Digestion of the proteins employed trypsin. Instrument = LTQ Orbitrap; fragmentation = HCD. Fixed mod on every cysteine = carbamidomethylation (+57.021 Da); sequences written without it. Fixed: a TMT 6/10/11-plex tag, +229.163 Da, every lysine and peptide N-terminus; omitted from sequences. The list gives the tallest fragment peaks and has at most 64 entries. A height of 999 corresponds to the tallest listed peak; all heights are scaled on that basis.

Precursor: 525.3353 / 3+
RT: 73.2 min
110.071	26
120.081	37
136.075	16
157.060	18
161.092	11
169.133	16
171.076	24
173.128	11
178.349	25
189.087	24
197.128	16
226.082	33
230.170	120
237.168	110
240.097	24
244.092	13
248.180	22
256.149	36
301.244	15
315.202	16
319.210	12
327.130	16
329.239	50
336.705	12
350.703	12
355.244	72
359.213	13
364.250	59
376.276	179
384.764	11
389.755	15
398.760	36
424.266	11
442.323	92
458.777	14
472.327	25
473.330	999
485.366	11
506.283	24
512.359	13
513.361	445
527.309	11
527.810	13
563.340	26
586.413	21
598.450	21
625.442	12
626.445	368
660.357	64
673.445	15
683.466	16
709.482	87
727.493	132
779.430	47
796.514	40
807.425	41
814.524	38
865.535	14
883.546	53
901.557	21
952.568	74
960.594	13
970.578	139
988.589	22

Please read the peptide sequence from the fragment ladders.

Precursor: m/z 525.3353; charge: 3+; neutral mass: 1572.984 Da.

Take water plus a proton (19.018) as the start and read the y series from the C-terminus:
y1 376.276: +357.258 = K(+229.16)
y2 473.330: +97.054 = P
y3 586.413: +113.083 = L/I
y4 673.445: +87.032 = S
Remainder from the last y ion to MH+: 900.55 = a gap (residues unknown)

From the N-terminus, the b series, with one proton (1.007) as its origin:
b1 329.239: +328.232 = V with the terminal +229.16
b2 442.323: +113.084 = L/I
b3 513.361: +71.038 = A
b4 626.445: +113.084 = L/I
b5 727.493: +101.048 = T
b6 814.524: +87.031 = S
b7 901.557: +87.033 = S
b8 988.589: +87.032 = S
Step from the last b ion to MH+ less water: 567.39 = a gap (residues unknown)

The peptide that matches is VLAITSSSIPK, with a calculated mass of 1572.986 Da. The ladders do not distinguish L from I.

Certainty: 0.99
Peak assignments:
161.09  internal-TS-CO
171.08  internal-TS-H2O
189.09  internal-TS
230.17  intact tag
237.17  y2(2+)
301.24  a1
329.24  b1
376.28  y1
442.32  b2
473.33  y2
485.37  a3
513.36  b3
586.41  y3
598.45  a4
626.45  b4
673.45  y4
709.48  b5-H2O
727.49  b5
796.51  b6-H2O
814.52  b6
883.55  b7-H2O
901.56  b7
960.59  a8
970.58  b8-H2O
988.59  b8